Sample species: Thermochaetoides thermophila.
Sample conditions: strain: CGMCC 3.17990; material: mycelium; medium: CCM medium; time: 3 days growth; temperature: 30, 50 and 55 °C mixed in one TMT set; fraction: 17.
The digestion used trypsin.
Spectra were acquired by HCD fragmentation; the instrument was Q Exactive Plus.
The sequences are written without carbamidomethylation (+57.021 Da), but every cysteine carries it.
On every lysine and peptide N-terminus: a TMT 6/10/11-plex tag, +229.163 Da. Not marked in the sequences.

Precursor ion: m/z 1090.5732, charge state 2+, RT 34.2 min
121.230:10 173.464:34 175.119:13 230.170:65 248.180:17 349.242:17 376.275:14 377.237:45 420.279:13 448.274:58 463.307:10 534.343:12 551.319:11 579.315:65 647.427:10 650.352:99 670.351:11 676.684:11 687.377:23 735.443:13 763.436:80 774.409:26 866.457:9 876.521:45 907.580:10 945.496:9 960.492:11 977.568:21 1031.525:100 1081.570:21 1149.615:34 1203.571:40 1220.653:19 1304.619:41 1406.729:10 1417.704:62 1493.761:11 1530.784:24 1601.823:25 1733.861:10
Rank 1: FAMAILTGDAWSPTVQSR
Estimated confidence: 0.99
Mass error: +0.9 ppm; Cleavages seen: 12 of 17; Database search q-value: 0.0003; Species: Chaetomium thermophilum; Measured neutral mass: 2179.132 Da; Order not shown by the fragments: G8-D9, P13-S17
Ions assigned:
121.230 10 ?
173.464 34 ?
175.119 13 y1
230.170 65 cleaved tag
248.180 17 ?
349.242 17 a1
376.275 14 ?
377.237 45 b1
420.279 13 a2
448.274 58 b2
463.307 10 ?
534.343 12 ?
551.319 11 a3
579.315 65 b3
647.427 10 ?
650.352 99 b4
670.351 11 y6-NH3
676.684 11 ?
687.377 23 y6
735.443 13 a5
763.436 80 b5
774.409 26 y7
866.457 9 ?
876.521 45 b6
907.580 10 ?
945.496 9 ?
960.492 11 y8
977.568 21 b7
1031.525 100 y9
1081.570 21 precursor-H2O^2
1149.615 34 b9
1203.571 40 y11
1220.653 19 b10
1304.619 41 y12
1406.729 10 b11
1417.704 62 y13
1493.761 11 b12
1530.784 24 y14
1601.823 25 y15
1733.861 10 ?